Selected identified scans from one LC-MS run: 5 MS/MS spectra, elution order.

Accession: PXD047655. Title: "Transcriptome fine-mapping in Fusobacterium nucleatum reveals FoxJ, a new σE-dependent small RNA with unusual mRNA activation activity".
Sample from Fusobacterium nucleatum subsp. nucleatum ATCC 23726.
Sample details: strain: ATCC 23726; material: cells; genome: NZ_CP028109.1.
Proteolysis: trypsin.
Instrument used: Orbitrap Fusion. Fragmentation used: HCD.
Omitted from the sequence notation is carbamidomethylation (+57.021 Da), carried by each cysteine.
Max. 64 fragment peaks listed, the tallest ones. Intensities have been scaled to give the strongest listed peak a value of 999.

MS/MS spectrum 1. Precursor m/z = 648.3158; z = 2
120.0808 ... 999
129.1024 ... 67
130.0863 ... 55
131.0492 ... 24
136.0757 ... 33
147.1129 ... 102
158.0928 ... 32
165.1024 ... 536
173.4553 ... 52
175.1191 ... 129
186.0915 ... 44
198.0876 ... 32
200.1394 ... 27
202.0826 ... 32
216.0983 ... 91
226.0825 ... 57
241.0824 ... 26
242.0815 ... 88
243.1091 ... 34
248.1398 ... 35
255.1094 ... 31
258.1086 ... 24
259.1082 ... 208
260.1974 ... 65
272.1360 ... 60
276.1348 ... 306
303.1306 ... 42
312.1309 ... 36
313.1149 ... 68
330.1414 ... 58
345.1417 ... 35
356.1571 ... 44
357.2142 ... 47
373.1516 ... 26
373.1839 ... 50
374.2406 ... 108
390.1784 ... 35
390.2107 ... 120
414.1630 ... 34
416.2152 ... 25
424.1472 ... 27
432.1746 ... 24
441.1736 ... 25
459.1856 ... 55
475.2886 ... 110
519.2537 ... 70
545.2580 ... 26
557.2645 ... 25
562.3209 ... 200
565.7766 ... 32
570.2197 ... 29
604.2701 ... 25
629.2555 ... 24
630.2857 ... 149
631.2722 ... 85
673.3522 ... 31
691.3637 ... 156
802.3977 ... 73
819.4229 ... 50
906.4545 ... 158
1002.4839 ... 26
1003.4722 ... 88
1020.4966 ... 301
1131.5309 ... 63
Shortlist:
1. FQNSQESTNIK, probability 0.99
Calculated mass: 1294.6153 Da
Precursor error: +1.3 ppm
Source protein: TolC family protein (HMPREF0397_1344, D5RDQ9)
Protein positions: 49-59
Order taken from the database: F1-Q2
Peak labels:
120.0808 ... 999 "imm F"
129.1024 ... 67 "y1-H2O"
130.0863 ... 55 "y1-NH3"
131.0492 ... 24 "none"
136.0757 ... 33 "none"
147.1129 ... 102 "y1"
158.0928 ... 32 "none"
165.1024 ... 536 "none"
173.4553 ... 52 "none"
175.1191 ... 129 "none"
186.0915 ... 44 "none"
198.0876 ... 32 "SQ-H2O internal"
200.1394 ... 27 "none"
202.0826 ... 32 "NS internal"
216.0983 ... 91 "SQ internal"
226.0825 ... 57 "none"
241.0824 ... 26 "none"
242.0815 ... 88 "none"
243.1091 ... 34 "QN internal"
248.1398 ... 35 "a2"
255.1094 ... 31 "none"
258.1086 ... 24 "QE internal"
259.1082 ... 208 "b2-NH3"
260.1974 ... 65 "y2"
272.1360 ... 60 "none"
276.1348 ... 306 "b2"
303.1306 ... 42 "STN internal"
312.1309 ... 36 "QNS-H2O internal"
313.1149 ... 68 "none"
330.1414 ... 58 "QNS internal"
345.1417 ... 35 "SQE internal"
356.1571 ... 44 "none"
357.2142 ... 47 "y3-NH3"
373.1516 ... 26 "b3-NH3"
373.1839 ... 50 "none"
374.2406 ... 108 "y3"
390.1784 ... 35 "b3"
390.2107 ... 120 "none"
414.1630 ... 34 "none"
416.2152 ... 25 "STNI internal"
424.1472 ... 27 "none"
432.1746 ... 24 "SQES internal"
441.1736 ... 25 "none"
459.1856 ... 55 "NSQE internal"
475.2886 ... 110 "y4"
519.2537 ... 70 "none"
545.2580 ... 26 "none"
557.2645 ... 25 "none"
562.3209 ... 200 "y5"
565.7766 ... 32 "y10-H2O++"
570.2197 ... 29 "none"
604.2701 ... 25 "none"
629.2555 ... 24 "none"
630.2857 ... 149 "none"
631.2722 ... 85 "none"
673.3522 ... 31 "y6-H2O"
691.3637 ... 156 "y6"
802.3977 ... 73 "y7-NH3"
819.4229 ... 50 "y7"
906.4545 ... 158 "y8"
1002.4839 ... 26 "y9-H2O"
1003.4722 ... 88 "y9-NH3"
1020.4966 ... 301 "y9"
1131.5309 ... 63 "y10-NH3"

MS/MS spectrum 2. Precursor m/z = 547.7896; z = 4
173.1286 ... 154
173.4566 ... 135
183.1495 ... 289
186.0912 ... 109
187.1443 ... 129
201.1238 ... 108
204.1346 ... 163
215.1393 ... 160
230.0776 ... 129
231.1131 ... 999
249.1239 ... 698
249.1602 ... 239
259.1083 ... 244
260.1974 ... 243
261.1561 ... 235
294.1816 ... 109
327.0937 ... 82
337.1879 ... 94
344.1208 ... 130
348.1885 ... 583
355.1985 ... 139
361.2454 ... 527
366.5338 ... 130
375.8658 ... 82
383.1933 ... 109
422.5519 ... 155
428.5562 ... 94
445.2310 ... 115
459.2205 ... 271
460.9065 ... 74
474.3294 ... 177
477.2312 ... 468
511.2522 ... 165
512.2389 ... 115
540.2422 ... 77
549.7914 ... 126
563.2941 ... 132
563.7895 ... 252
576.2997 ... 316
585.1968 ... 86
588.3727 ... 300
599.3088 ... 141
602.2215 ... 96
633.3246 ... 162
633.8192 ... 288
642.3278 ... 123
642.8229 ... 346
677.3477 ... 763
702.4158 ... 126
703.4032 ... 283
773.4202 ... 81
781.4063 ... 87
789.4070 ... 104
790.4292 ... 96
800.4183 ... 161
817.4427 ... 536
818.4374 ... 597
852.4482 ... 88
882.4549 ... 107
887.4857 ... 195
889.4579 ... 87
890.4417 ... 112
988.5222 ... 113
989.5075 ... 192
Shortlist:
1. QGTLEIHQVHASPITVESGGK, probability 0.90
Calculated mass: 2187.1284 Da
Precursor error: +0.4 ppm
Source protein: Peptidase S8/S53 domain-containing protein (HMPREF0397_0469, D5RB84)
Protein positions: 559-579
Order taken from the database: Q1-S12, G20-K21
Peak labels:
173.1286 ... 154 "none"
173.4566 ... 135 "none"
183.1495 ... 289 "none"
186.0912 ... 109 "none"
187.1443 ... 129 "none"
201.1238 ... 108 "none"
204.1346 ... 163 "y2"
215.1393 ... 160 "none"
230.0776 ... 129 "none"
231.1131 ... 999 "none"
249.1239 ... 698 "none"
249.1602 ... 239 "none"
259.1083 ... 244 "none"
260.1974 ... 243 "none"
261.1561 ... 235 "y3"
294.1816 ... 109 "none"
327.0937 ... 82 "none"
337.1879 ... 94 "none"
344.1208 ... 130 "none"
348.1885 ... 583 "y4"
355.1985 ... 139 "none"
361.2454 ... 527 "none"
366.5338 ... 130 "none"
375.8658 ... 82 "none"
383.1933 ... 109 "b4-NH3"
422.5519 ... 155 "none"
428.5562 ... 94 "none"
445.2310 ... 115 "b8-H2O++"
459.2205 ... 271 "y5-H2O"
460.9065 ... 74 "none"
474.3294 ... 177 "none"
477.2312 ... 468 "y5"
511.2522 ... 165 "b5-H2O"
512.2389 ... 115 "b5-NH3"
540.2422 ... 77 "none"
549.7914 ... 126 "none"
563.2941 ... 132 "b10-H2O++"
563.7895 ... 252 "b10-NH3++"
576.2997 ... 316 "y6"
585.1968 ... 86 "none"
588.3727 ... 300 "none"
599.3088 ... 141 "b11-NH3++"
602.2215 ... 96 "none"
633.3246 ... 162 "none"
633.8192 ... 288 "none"
642.3278 ... 123 "b12-H2O++"
642.8229 ... 346 "b12-NH3++"
677.3477 ... 763 "y7"
702.4158 ... 126 "none"
703.4032 ... 283 "none"
773.4202 ... 81 "none"
781.4063 ... 87 "none"
789.4070 ... 104 "none"
790.4292 ... 96 "y8"
800.4183 ... 161 "none"
817.4427 ... 536 "none"
818.4374 ... 597 "none"
852.4482 ... 88 "none"
882.4549 ... 107 "none"
887.4857 ... 195 "y9"
889.4579 ... 87 "b8-H2O"
890.4417 ... 112 "b8-NH3"
988.5222 ... 113 "b9-H2O"
989.5075 ... 192 "b9-NH3"

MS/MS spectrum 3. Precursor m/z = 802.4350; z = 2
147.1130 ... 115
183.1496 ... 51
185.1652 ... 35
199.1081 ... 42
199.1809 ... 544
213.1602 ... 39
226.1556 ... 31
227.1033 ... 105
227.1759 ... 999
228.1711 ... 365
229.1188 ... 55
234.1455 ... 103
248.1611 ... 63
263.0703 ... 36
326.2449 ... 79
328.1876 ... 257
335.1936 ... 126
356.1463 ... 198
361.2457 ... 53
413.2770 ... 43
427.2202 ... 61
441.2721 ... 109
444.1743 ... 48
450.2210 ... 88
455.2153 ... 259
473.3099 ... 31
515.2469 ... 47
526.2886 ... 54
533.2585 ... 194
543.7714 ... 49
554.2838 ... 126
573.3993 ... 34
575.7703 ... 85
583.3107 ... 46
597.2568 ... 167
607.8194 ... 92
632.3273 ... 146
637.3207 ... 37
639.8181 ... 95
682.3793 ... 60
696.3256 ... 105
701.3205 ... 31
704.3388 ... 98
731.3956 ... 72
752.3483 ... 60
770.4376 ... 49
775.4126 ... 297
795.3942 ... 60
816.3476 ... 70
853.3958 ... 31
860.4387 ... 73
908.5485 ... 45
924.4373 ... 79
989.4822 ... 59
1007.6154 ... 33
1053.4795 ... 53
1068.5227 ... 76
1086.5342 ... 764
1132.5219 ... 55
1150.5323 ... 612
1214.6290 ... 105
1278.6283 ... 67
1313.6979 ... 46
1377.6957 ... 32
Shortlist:
1. LLVKPEEVVM[Oxidation]DTSK, probability 0.99
Calculated mass: 1602.8539 Da
Precursor error: +1.0 ppm
Source protein: Putative TIGR00366 family protein (atoE, D5RCR9)
Protein positions: 233-246
Order taken from the database: none
Peak labels:
147.1130 ... 115 "y1"
183.1496 ... 51 "none"
185.1652 ... 35 "LV-CO internal"
199.1081 ... 42 "PE-CO internal"
199.1809 ... 544 "a2"
213.1602 ... 39 "LV internal"
226.1556 ... 31 "KP internal"
227.1033 ... 105 "PE internal"
227.1759 ... 999 "b2"
228.1711 ... 365 "VK internal"
229.1188 ... 55 "EV internal"
234.1455 ... 103 "y2"
248.1611 ... 63 "none"
263.0703 ... 36 "M[Oxidation]D internal"
326.2449 ... 79 "b3"
328.1876 ... 257 "EVV internal"
335.1936 ... 126 "y3"
356.1463 ... 198 "PEE internal"
361.2457 ... 53 "none"
413.2770 ... 43 "none"
427.2202 ... 61 "none"
441.2721 ... 109 "none"
444.1743 ... 48 "none"
450.2210 ... 88 "y4"
455.2153 ... 259 "PEEV internal"
473.3099 ... 31 "none"
515.2469 ... 47 "none"
526.2886 ... 54 "none"
533.2585 ... 194 "y5-CH4SO"
543.7714 ... 49 "y10-CH4SO++"
554.2838 ... 126 "PEEVV internal"
573.3993 ... 34 "none"
575.7703 ... 85 "y10++"
583.3107 ... 46 "none"
597.2568 ... 167 "y5"
607.8194 ... 92 "y11-CH4SO++"
632.3273 ... 146 "y6-CH4SO"
637.3207 ... 37 "none"
639.8181 ... 95 "y11++"
682.3793 ... 60 "none"
696.3256 ... 105 "y6"
701.3205 ... 31 "PEEVVM[Oxidation] internal"
704.3388 ... 98 "none"
731.3956 ... 72 "y7-CH4SO"
752.3483 ... 60 "none"
770.4376 ... 49 "prec-CH4SO++"
775.4126 ... 297 "none"
795.3942 ... 60 "y7"
816.3476 ... 70 "none"
853.3958 ... 31 "none"
860.4387 ... 73 "y8-CH4SO"
908.5485 ... 45 "b8"
924.4373 ... 79 "y8"
989.4822 ... 59 "y9-CH4SO"
1007.6154 ... 33 "b9"
1053.4795 ... 53 "y9"
1068.5227 ... 76 "none"
1086.5342 ... 764 "y10-CH4SO"
1132.5219 ... 55 "y10-H2O"
1150.5323 ... 612 "y10"
1214.6290 ... 105 "y11-CH4SO"
1278.6283 ... 67 "y11"
1313.6979 ... 46 "y12-CH4SO"
1377.6957 ... 32 "y12"

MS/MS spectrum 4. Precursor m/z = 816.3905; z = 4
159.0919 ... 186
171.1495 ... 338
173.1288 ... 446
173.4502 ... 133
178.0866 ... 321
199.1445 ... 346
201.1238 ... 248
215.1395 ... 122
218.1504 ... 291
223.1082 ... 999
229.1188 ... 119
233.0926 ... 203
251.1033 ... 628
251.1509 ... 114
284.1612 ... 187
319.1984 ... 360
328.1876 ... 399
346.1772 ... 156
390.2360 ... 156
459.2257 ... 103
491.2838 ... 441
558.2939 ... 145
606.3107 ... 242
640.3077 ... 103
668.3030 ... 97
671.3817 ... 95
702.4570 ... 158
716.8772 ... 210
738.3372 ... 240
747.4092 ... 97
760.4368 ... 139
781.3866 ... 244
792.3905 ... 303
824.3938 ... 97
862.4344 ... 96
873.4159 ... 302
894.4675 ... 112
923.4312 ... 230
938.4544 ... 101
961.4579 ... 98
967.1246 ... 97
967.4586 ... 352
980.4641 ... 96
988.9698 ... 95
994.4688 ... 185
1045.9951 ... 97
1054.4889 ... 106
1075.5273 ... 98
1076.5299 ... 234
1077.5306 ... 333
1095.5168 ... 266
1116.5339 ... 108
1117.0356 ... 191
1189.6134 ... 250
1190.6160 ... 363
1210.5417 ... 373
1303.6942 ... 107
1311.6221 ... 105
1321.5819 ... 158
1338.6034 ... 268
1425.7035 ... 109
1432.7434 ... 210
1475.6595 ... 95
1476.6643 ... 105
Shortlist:
1. YSISTLNDHGVKTEELHQDTAMWDTATAK, probability 0.99
Calculated mass: 3261.5248 Da
Precursor error: +2.5 ppm
Source protein: D-galactose/methyl-galactoside binding periplasmic protein MglB (mglB, D5RD12)
Protein positions: 196-224
Order taken from the database: Y1-S2, S4-H9, G10-L16, A28-K29
Peak labels:
159.0919 ... 186 "imm W"
171.1495 ... 338 "none"
173.1288 ... 446 "none"
173.4502 ... 133 "none"
178.0866 ... 321 "none"
199.1445 ... 346 "none"
201.1238 ... 248 "y2-NH3"
215.1395 ... 122 "TL internal"
218.1504 ... 291 "y2"
223.1082 ... 999 "a2"
229.1188 ... 119 "none"
233.0926 ... 203 "b2-H2O"
251.1033 ... 628 "b2"
251.1509 ... 114 "LH internal"
284.1612 ... 187 "none"
319.1984 ... 360 "y3"
328.1876 ... 399 "none"
346.1772 ... 156 "b3-H2O"
390.2360 ... 156 "y4"
459.2257 ... 103 "none"
491.2838 ... 441 "y5"
558.2939 ... 145 "none"
606.3107 ... 242 "y6"
640.3077 ... 103 "none"
668.3030 ... 97 "none"
671.3817 ... 95 "none"
702.4570 ... 158 "none"
716.8772 ... 210 "none"
738.3372 ... 240 "y13++"
747.4092 ... 97 "none"
760.4368 ... 139 "none"
781.3866 ... 244 "none"
792.3905 ... 303 "y7"
824.3938 ... 97 "b22+++"
862.4344 ... 96 "none"
873.4159 ... 302 "none"
894.4675 ... 112 "none"
923.4312 ... 230 "y8"
938.4544 ... 101 "none"
961.4579 ... 98 "none"
967.1246 ... 97 "y26+++"
967.4586 ... 352 "none"
980.4641 ... 96 "none"
988.9698 ... 95 "none"
994.4688 ... 185 "y9"
1045.9951 ... 97 "none"
1054.4889 ... 106 "none"
1075.5273 ... 98 "none"
1076.5299 ... 234 "none"
1077.5306 ... 333 "none"
1095.5168 ... 266 "y10"
1116.5339 ... 108 "y20++"
1117.0356 ... 191 "y20++ M+1"
1189.6134 ... 250 "none"
1190.6160 ... 363 "none"
1210.5417 ... 373 "y11"
1303.6942 ... 107 "none"
1311.6221 ... 105 "none"
1321.5819 ... 158 "y12-NH3"
1338.6034 ... 268 "y12"
1425.7035 ... 109 "none"
1432.7434 ... 210 "none"
1475.6595 ... 95 "y13"
1476.6643 ... 105 "y13 M+1"

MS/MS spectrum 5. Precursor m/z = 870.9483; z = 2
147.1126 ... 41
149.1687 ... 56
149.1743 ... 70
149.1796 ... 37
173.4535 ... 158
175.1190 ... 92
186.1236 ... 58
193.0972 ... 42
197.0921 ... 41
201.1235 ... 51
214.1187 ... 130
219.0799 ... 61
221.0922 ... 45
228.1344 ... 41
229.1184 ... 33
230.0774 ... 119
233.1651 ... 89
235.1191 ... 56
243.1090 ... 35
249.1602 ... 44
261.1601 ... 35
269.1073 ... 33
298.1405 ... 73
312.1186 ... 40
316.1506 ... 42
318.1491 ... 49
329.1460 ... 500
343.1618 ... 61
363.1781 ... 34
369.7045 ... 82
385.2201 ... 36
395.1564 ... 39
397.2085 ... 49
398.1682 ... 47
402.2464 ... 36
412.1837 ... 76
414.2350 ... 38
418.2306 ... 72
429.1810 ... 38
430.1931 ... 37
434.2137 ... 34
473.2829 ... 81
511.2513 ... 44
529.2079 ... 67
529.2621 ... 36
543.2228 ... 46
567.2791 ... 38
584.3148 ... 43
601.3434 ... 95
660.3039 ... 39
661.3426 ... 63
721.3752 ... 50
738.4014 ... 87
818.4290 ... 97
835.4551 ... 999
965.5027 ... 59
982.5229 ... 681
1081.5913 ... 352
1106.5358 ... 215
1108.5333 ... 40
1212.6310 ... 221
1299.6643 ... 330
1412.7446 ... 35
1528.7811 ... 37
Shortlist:
1. VNDLSMVFPHQANLR, probability 0.99
Calculated mass: 1739.8777 Da
Precursor error: +2.5 ppm
Source protein: Beta-ketoacyl-[acyl-carrier-protein] synthase III (fabH, Q8RGX7)
Protein positions: 244-258
Order taken from the database: V1-N2, N13-L14
Peak labels:
147.1126 ... 41 "none"
149.1687 ... 56 "none"
149.1743 ... 70 "none"
149.1796 ... 37 "none"
173.4535 ... 158 "none"
175.1190 ... 92 "y1"
186.1236 ... 58 "a2"
193.0972 ... 42 "none"
197.0921 ... 41 "b2-NH3"
201.1235 ... 51 "LS internal"
214.1187 ... 130 "b2"
219.0799 ... 61 "SM internal"
221.0922 ... 45 "none"
228.1344 ... 41 "NL internal"
229.1184 ... 33 "DL internal"
230.0774 ... 119 "ND internal"
233.1651 ... 89 "none"
235.1191 ... 56 "PH internal"
243.1090 ... 35 "none"
249.1602 ... 44 "none"
261.1601 ... 35 "none"
269.1073 ... 33 "none"
298.1405 ... 73 "DLS-H2O internal"
312.1186 ... 40 "b3-NH3"
316.1506 ... 42 "DLS internal"
318.1491 ... 49 "SMV internal"
329.1460 ... 500 "b3"
343.1618 ... 61 "NDL internal"
363.1781 ... 34 "PHQ internal"
369.7045 ... 82 "none"
385.2201 ... 36 "y3-NH3"
395.1564 ... 39 "none"
397.2085 ... 49 "none"
398.1682 ... 47 "none"
402.2464 ... 36 "y3"
412.1837 ... 76 "none"
414.2350 ... 38 "none"
418.2306 ... 72 "y7++"
429.1810 ... 38 "none"
430.1931 ... 37 "NDLS internal"
434.2137 ... 34 "PHQA internal"
473.2829 ... 81 "y4"
511.2513 ... 44 "b5-H2O"
529.2079 ... 67 "none"
529.2621 ... 36 "b5"
543.2228 ... 46 "none"
567.2791 ... 38 "none"
584.3148 ... 43 "y5-NH3"
601.3434 ... 95 "y5"
660.3039 ... 39 "b6"
661.3426 ... 63 "PHQANL internal"
721.3752 ... 50 "y6-NH3"
738.4014 ... 87 "y6"
818.4290 ... 97 "y7-NH3"
835.4551 ... 999 "y7"
965.5027 ... 59 "y8-NH3"
982.5229 ... 681 "y8"
1081.5913 ... 352 "y9"
1106.5358 ... 215 "none"
1108.5333 ... 40 "none"
1212.6310 ... 221 "y10"
1299.6643 ... 330 "y11"
1412.7446 ... 35 "y12"
1528.7811 ... 37 "none"